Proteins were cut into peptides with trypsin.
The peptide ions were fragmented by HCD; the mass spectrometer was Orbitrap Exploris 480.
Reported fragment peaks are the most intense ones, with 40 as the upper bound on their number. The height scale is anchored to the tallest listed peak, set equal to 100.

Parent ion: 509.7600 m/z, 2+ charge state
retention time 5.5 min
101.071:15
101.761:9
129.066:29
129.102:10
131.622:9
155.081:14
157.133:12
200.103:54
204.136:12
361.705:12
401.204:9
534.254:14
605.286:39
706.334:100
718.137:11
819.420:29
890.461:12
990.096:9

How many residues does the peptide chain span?
11 residues in total.

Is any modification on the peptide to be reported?
No modification to report.

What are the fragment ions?
a2 = 101.071 | b2 = 129.066 | y1-H2O = 129.102 | b3 = 200.103 | y2 = 204.136 | y8-H2O++ = 401.204 | y5 = 534.254 | y6 = 605.286 | y7 = 706.334 | y8 = 819.420 | y9 = 890.461

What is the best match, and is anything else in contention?
GAALTADNTGK
Match probability: 0.99
Close rivals: nothing close

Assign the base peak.
At m/z 706.334 the ion is y7, which denotes the last 7 residues (TADNTGK), charge 1+.

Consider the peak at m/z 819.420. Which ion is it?
Ion: y8. m/z: 819.420. Corresponds to the last 8 residues (LTADNTGK), charge 1+.

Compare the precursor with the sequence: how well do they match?
Calculated m/z: 509.7618; error: -3.6 ppm.